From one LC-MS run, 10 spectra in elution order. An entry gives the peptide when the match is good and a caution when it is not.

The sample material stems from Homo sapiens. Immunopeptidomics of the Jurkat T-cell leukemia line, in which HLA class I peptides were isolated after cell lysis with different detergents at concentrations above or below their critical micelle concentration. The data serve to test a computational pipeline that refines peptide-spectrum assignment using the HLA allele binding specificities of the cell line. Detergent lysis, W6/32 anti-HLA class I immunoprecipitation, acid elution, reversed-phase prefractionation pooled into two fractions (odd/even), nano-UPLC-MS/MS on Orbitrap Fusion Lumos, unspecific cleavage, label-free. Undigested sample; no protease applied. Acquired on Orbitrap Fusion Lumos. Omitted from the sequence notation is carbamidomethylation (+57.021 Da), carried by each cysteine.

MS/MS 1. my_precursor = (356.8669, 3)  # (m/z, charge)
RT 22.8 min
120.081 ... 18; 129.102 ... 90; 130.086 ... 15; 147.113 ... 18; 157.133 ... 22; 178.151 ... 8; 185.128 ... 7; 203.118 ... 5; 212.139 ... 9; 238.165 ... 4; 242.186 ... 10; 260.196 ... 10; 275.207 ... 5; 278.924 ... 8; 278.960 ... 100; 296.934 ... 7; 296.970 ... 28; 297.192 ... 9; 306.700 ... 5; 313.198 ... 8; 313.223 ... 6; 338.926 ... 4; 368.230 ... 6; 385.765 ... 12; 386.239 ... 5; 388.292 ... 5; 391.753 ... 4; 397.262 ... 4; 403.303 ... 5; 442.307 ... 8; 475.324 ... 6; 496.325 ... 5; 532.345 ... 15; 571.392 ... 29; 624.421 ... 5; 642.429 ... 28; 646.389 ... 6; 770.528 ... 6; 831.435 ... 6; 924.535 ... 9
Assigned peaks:
ion	m/z
y1 +K	147.113
y2 +L	260.196
y3 +K	388.292
y4 +S	475.324
y4 2+	238.165
y5 +G	532.345
y6 +N	646.389
y1-H2O	129.102
y1-NH3	130.086
y2-H2O	242.186
b2-CH4SO	212.139
imm. F	120.081
Proposed sequence: KM[Oxidation]FNGSKLK
Posterior probability: 99%
Elemental formula: C47H81N13O13S | Error: -0.8 ppm | Bonds covered: 6 of 8 | Measured neutral mass: 1067.579 Da | Residues the ladder does not order: K1-F3

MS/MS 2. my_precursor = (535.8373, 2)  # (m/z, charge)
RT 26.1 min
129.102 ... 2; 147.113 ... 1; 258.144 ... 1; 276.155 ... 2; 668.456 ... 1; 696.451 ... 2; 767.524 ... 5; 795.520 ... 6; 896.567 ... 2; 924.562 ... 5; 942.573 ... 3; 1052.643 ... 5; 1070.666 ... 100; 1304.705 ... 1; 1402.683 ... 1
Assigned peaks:
ion	m/z
y1 +K	147.113
y2 +E	276.155
b6	696.451
b7 +V	795.520
b8 +E	924.562
y1-H2O	129.102
y2-H2O	258.144
a6	668.456
a7	767.524
a8	896.567
prec	1070.666
Proposed sequence: RIAKNLVEK
Posterior probability: 75%
Other contenders: RLAKNLVEK (confidence 10%)
Mass alone cannot separate the I and L versions.
Measured neutral mass: 1069.660 Da

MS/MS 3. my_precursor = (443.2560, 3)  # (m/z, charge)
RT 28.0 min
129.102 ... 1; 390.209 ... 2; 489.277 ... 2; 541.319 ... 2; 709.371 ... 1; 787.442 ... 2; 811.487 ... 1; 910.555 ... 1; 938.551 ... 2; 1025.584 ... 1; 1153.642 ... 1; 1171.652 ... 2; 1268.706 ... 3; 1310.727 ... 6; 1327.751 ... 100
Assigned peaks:
ion	m/z
y3 +SQR	390.209
y4 +V	489.277
y7 +GQL	787.442
y10 +LRD	1171.652
b4	541.319
b8	938.551
b9 +S	1025.584
b10 +Q	1153.642
b6-NH3	709.371
a8	910.555
prec	1327.751
Proposed sequence: RLRDGQLVSQR
Posterior probability: 90%
Elemental formula: C54H98N22O17 | Error: -1.4 ppm | Bonds covered: 6 of 10 | Measured neutral mass: 1326.746 Da | Residues the ladder does not order: L2-D4, G5-L7

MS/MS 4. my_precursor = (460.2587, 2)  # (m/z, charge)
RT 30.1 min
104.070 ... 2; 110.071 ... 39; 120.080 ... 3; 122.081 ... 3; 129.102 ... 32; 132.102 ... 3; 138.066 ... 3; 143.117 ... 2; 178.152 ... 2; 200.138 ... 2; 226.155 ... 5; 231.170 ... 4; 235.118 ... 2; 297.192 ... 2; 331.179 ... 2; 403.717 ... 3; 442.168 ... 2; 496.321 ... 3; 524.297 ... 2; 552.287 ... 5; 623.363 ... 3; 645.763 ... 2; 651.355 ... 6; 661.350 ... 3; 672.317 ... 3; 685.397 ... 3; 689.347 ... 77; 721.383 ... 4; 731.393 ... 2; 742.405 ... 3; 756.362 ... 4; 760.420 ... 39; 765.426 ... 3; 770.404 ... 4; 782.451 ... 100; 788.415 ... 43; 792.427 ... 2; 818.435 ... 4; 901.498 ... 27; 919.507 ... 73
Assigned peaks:
ion	m/z
y1 +L	132.102
y2 +V	231.170
y6	685.397
y7 +P	782.451
b2 +HP	235.118
b6	689.347
b7 +V	788.415
y7-NH3	765.426
b6-NH3	672.317
b7-H2O	770.404
a6	661.350
a7	760.420
prec	919.507
int PRSPN	552.287
int PRSPNV	651.355
imm. H	110.071
Proposed sequence: HPRSPNVL
Posterior probability: 99%
Elemental formula: C40H66N14O11 | Error: -0.8 ppm | Bonds covered: 4 of 7 | Measured neutral mass: 918.503 Da | Residues the ladder does not order: R3-N6

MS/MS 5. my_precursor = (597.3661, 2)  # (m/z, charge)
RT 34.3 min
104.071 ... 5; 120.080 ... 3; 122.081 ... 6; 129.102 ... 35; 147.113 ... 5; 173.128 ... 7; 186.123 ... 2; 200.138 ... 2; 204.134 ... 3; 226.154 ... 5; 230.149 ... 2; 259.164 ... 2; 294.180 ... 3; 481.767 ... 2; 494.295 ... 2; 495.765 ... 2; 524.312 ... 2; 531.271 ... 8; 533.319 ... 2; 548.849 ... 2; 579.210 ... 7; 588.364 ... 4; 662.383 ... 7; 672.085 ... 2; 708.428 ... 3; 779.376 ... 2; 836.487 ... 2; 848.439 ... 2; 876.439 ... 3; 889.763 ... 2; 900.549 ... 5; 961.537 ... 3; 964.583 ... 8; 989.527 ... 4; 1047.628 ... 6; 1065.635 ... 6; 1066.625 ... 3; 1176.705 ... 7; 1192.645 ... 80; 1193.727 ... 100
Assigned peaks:
ion	m/z
y1 +K	147.113
y2 +F	294.180
y4 +SL	494.295
y6 +TI	708.428
y7 +Q	836.487
y8 +K	964.583
y9 +T	1065.635
y9 2+	533.319
b2 +KT	230.149
b8	900.549
b9 +F	1047.628
b9 2+	524.312
y1-H2O	129.102
prec-H2O 2+	588.364
prec	1193.727
imm. F	120.080
Proposed sequence: KTKQTISLFK
Posterior probability: 90%
Elemental formula: C55H96N14O15 | Error: -0.3 ppm | Bonds covered: 7 of 9 | Measured neutral mass: 1192.718 Da | Residues the ladder does not order: T5-I6, S7-L8
Likely interfering peptide: RMKDPTFLGK/2 at m/z 596.83, with y2 204.134, b4 531.271, y6 662.383, b7 876.439, b8 989.527

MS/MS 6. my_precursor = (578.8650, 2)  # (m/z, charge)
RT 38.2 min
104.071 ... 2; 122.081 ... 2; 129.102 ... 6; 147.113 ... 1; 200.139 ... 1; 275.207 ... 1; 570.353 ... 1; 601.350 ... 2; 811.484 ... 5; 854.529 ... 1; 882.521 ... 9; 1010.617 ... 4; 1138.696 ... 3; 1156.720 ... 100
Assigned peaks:
ion	m/z
y1 +K	147.113
y2 +K	275.207
b5	601.350
b7 +PI	811.484
b8 +A	882.521
b9 +K	1010.617
y1-H2O	129.102
a8	854.529
prec-NH3 2+	570.353
prec	1156.720
Proposed sequence: RLMSLPIAKK
Posterior probability: 90%
Elemental formula: C52H97N15O12S | Error: -0.6 ppm | Bonds covered: 4 of 9 | Measured neutral mass: 1155.715 Da | Residues the ladder does not order: R1-L5, P6-I7

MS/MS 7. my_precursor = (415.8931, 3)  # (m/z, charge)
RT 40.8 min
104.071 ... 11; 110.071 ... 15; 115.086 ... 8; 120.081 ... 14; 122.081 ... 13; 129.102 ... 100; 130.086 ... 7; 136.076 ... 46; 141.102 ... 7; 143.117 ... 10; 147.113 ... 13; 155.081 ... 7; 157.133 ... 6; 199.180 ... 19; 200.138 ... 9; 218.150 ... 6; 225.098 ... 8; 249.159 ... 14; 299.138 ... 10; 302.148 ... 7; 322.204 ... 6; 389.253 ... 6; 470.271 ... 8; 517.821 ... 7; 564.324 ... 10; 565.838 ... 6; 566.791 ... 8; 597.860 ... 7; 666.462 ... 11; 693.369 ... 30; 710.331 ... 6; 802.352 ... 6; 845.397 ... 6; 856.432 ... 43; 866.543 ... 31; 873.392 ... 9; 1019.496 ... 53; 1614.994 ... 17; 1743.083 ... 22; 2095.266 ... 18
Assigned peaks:
ion	m/z
y1 +K	147.113
y2 +A	218.150
y6	693.369
y7 +Y	856.432
y8 +Y	1019.496
y9 2+ +L	566.791
y1-H2O	129.102
y1-NH3	130.086
y2-H2O	200.138
a2	199.180
imm. Y	136.076
Proposed sequence: LLYYSRTMAK
Posterior probability: 99%
Elemental formula: C57H92N14O15S | Error: -1.0 ppm | Bonds covered: 6 of 9 | Measured neutral mass: 1244.657 Da | Residues the ladder does not order: S5-M8

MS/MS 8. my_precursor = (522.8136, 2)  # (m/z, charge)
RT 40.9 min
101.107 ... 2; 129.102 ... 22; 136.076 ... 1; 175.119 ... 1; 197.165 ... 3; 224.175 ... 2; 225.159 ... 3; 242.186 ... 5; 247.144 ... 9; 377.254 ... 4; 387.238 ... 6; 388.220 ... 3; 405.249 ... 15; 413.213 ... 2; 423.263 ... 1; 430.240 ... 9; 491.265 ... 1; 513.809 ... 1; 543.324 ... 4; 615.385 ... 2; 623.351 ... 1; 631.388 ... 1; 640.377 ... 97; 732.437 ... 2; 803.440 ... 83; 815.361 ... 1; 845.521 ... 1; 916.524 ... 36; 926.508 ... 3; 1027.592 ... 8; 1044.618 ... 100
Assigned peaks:
ion	m/z
y1 +R	175.119
y4 +PSA	430.240
y5 +L	543.324
y6 +P	640.377
y7 +Y	803.440
y8 +L	916.524
b2 +KL	242.186
b3 +Y	405.249
b5 +PL	615.385
y4-NH3	413.213
y6-NH3	623.351
b2-H2O	224.175
b2-NH3	225.159
b3-H2O	387.238
b3-NH3	388.220
a1	101.107
a3	377.254
prec-H2O 2+	513.809
prec	1044.618
imm. Y	136.076
Proposed sequence: KLYPLPSAR
Posterior probability: 99%
Elemental formula: C49H81N13O12 | Error: -0.1 ppm | Bonds covered: 6 of 8 | Measured neutral mass: 1043.613 Da | Residues the ladder does not order: P6-A8

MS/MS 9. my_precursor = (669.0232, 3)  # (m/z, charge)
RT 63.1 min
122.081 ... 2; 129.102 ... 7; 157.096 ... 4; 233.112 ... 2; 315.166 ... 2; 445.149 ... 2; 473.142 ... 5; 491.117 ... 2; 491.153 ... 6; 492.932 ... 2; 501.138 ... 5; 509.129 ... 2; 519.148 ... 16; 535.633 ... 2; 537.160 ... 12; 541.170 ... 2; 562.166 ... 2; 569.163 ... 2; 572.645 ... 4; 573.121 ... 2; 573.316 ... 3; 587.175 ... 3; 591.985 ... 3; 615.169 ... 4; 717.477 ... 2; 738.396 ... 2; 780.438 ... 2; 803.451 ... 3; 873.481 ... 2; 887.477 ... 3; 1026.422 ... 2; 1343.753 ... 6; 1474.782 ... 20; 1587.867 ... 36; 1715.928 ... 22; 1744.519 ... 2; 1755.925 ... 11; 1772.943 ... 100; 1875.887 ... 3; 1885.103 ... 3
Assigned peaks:
ion	m/z
y2 +VD	233.112
b3 +AKD	315.166
b13	1343.753
b14 +M	1474.782
b15 +L	1587.867
b16 +Q	1715.928
b17 +G	1772.943
b17-NH3	1755.925
int GV-CO	129.102
int GV	157.096
Proposed sequence: AKDVKFGADARALMLQGVD
Posterior probability: 90%
Elemental formula: C87H145N25O27S | Error: +0.8 ppm | Bonds covered: 6 of 18 | Measured neutral mass: 2004.048 Da | Residues the ladder does not order: A1-D3, V4-L13, V18-D19

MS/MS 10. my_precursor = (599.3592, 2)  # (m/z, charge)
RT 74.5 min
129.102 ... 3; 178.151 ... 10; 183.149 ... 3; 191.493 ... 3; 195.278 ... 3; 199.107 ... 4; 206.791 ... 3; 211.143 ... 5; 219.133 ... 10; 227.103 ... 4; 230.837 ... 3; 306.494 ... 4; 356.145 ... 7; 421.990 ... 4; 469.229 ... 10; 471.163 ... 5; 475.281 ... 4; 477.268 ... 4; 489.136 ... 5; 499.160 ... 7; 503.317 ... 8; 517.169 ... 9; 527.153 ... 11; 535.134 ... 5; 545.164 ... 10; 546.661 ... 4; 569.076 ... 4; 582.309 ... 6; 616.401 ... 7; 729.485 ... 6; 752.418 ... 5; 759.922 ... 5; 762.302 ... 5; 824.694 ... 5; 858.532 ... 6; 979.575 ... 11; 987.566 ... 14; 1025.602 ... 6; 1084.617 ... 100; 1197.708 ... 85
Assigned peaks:
ion	m/z
y2 +SI	219.133
y5 +GKV	503.317
y6 +L	616.401
y7 +I	729.485
y8 +E	858.532
y9 +E	987.566
y10 +P	1084.617
b2 +IP	211.143
b4 +EE	469.229
b5 +I	582.309
b7 +LG	752.418
b9 +KV	979.575
a2	183.149
prec	1197.708
int PE-CO	199.107
int PE	227.103
int PEE	356.145
Proposed sequence: IPEEILGKVSI
Posterior probability: 99%
Elemental formula: C55H96N12O17 | Error: +1.8 ppm | Bonds covered: 8 of 10 | Measured neutral mass: 1196.704 Da | Residues the ladder does not order: K8-V9, S10-I11